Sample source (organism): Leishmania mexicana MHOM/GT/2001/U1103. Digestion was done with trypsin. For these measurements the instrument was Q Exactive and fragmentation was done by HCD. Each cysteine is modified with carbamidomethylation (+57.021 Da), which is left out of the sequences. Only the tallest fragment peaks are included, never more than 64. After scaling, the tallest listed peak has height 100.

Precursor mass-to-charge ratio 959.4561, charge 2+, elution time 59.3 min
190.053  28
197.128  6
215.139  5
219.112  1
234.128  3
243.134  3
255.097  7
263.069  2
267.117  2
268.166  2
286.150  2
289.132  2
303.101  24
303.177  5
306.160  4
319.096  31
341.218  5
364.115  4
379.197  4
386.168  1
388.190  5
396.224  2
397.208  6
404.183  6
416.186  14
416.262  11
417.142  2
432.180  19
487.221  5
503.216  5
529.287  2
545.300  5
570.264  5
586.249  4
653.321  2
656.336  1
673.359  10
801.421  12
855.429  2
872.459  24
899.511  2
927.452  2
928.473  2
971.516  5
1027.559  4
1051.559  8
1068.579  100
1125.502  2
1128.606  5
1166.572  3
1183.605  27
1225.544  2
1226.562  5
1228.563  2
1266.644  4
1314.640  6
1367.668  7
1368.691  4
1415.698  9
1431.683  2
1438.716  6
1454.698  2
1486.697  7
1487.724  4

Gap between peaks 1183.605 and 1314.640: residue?
Between the peaks lies a gap of 131.035, matching methionine (M), for which the residue mass is 131.040.

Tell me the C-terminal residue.
R (arginine).

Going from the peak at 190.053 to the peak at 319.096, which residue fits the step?
A gap of 129.043 fits glutamate (E), residue mass 129.043.

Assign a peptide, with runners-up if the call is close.
(ac)-M(ox)ELATMDPVAQQELQR
Probability correct: 0.99
Not ruled out: none found

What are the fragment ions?
| m/z | ion |
|---|---|
| 190.05 | b1 |
| 197.13 | int PV |
| 215.14 | int EL-CO |
| 243.13 | int EL |
| 255.10 | b2-CH4SO |
| 268.17 | int PVA |
| 286.15 | y2-NH3 |
| 303.18 | y2 |
| 319.10 | b2 |
| 386.17 | int QQE |
| 396.22 | int PVAQ |
| 404.18 | a3 |
| 416.26 | y3 |
| 432.18 | b3 |
| 503.22 | b4 |
| 545.30 | y4 |
| 586.25 | b5-H2O |
| 653.32 | int PVAQQE |
| 656.34 | y5-NH3 |
| 673.36 | y5 |
| 801.42 | y6 |
| 855.43 | y7-NH3 |
| 872.46 | y7 |
| 927.45 | precursor-CH4SO(2+) |
| 1051.56 | y9-NH3 |
| 1068.58 | y9 |
| 1166.57 | y10-NH3 |
| 1183.61 | y10 |
| 1314.64 | y11 |
| 1415.70 | y12 |

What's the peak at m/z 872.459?
m/z 872.459 is assigned as y7, that is, the last 7 residues (AQQELQR), charge 1+.

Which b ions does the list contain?
b1, b2, b3 and b4.

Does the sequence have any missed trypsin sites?
No missed sites.

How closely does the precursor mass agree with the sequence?
The calculated m/z is 959.4559, so the error is +0.2 ppm.